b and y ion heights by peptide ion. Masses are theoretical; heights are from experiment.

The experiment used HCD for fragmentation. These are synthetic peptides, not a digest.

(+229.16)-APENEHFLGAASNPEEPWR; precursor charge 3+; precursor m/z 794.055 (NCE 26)
175.119 9 [y1]; 301.207 12 [b1]; 361.198 1 [y2]; 407.198 2 [y6 2+]; 454.227 100 [b6 2+]; 458.251 20 [y3]; 527.303 8 [b3]; 527.761 32 [b7 2+]
584.303 9 [b8 2+]; 587.294 10 [y4]; 612.814 21 [b9 2+]; 641.346 17 [b4]; 648.333 8 [b10 2+]; 683.851 3 [b11 2+]; 716.336 2 [y5]; 770.388 84 [b5]
784.389 4 [b13 2+]; 813.389 18 [y6]; 907.447 11 [b6]; 927.432 7 [y7]; 1014.464 17 [y8]; 1054.516 2 [b7]; 1085.501 17 [y9]; 1156.538 10 [y10]
1213.560 50 [y11]; 1326.644 35 [y12]; 1473.712 16 [y13]; 1610.771 2 [y14]

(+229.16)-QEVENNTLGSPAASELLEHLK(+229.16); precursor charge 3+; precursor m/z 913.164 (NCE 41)
313.713 15 [y3 2+]; 358.229 25 [b1]; 376.276 100 [y1]; 487.271 67 [b2]; 489.360 77 [y2]; 491.318 3 [y6 2+]; 586.340 59 [b3]; 626.419 64 [y3]
634.874 3 [y9 2+]; 715.382 51 [b4]; 718.919 3 [y11 2+]; 755.461 32 [y4]; 829.425 42 [b5]; 868.545 21 [y5]; 943.468 30 [b6]; 981.629 8 [y6]
1044.516 23 [b7]; 1110.672 5 [y7]; 1157.600 11 [b8]; 1197.704 7 [y8]; 1214.621 10 [b9]; 1268.741 4 [y9]; 1301.653 9 [b10]; 1436.831 6 [y11]

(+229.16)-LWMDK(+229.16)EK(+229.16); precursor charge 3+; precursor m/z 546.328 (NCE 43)
343.254 100 [b1]; 376.276 61 [y1]; 431.792 28 [y3 2+]; 489.305 4 [y4 2+]; 505.318 44 [y2]; 529.334 47 [b2]; 554.825 10 [y5 2+]; 566.833 2 [b5 2+]
631.354 3 [b6 2+]; 647.865 15 [y6 2+]; 660.374 15 [b3]; 775.401 50 [b4]; 862.576 4 [y3]; 1108.644 5 [y5]; 1294.723 3 [y6]

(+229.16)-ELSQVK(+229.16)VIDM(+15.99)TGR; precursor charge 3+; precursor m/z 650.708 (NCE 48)
175.119 53 [y1]; 232.140 90 [y2]; 333.188 29 [y3]; 359.213 100 [b1]; 472.297 44 [b2]; 480.223 4 [y4]; 559.329 36 [b3]; 572.361 50 [b6 2+]
621.895 14 [b7 2+]; 678.437 4 [b8 2+]; 687.387 50 [b4]; 735.950 11 [b9 2+]; 786.456 28 [b5]

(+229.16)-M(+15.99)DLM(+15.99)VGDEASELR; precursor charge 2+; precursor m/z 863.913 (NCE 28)
175.119 43 [y1]; 288.203 86 [y2]; 377.206 14 [b1]; 492.233 43 [b2]; 575.315 29 [y5]; 605.317 14 [b3]; 704.357 100 [y6]; 752.352 14 [b4]
876.406 29 [y8]; 975.474 14 [y9]; 1023.469 29 [b7]; 1235.594 14 [y11]

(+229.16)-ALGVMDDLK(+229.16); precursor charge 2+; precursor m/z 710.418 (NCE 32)
301.207 61 [b1]; 376.276 36 [y1]; 414.291 41 [b2]; 471.313 29 [b3]; 489.360 100 [y2]; 570.381 31 [b4]; 604.387 45 [y3]; 719.414 18 [y4]
816.449 36 [b6]; 850.454 34 [y5]; 931.476 69 [b7]; 949.523 11 [y6]; 1006.544 38 [y7]; 1044.560 12 [b8]; 1119.628 30 [y8]

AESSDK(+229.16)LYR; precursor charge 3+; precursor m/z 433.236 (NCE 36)
175.119 59 [y1]; 201.087 23 [b2]; 338.182 12 [y2]; 404.766 39 [y4 2+]; 451.266 11 [y3]; 462.279 11 [y5 2+]; 505.795 17 [y6 2+]; 549.311 100 [y7 2+]
613.833 15 [y8 2+]

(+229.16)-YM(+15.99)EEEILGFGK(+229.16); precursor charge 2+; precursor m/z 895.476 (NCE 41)
376.276 40 [y1]; 393.234 78 [b1]; 432.281 6 [y6 2+]; 433.297 74 [y2]; 540.269 7 [b2]; 580.366 38 [y3]; 637.387 100 [y4]; 669.312 5 [b3]
750.471 65 [y5]; 798.354 7 [b4]; 927.397 18 [b5]; 992.598 13 [y7]; 1040.481 5 [b6]; 1121.640 10 [y8]; 1153.565 2 [b7]; 1250.683 7 [y9]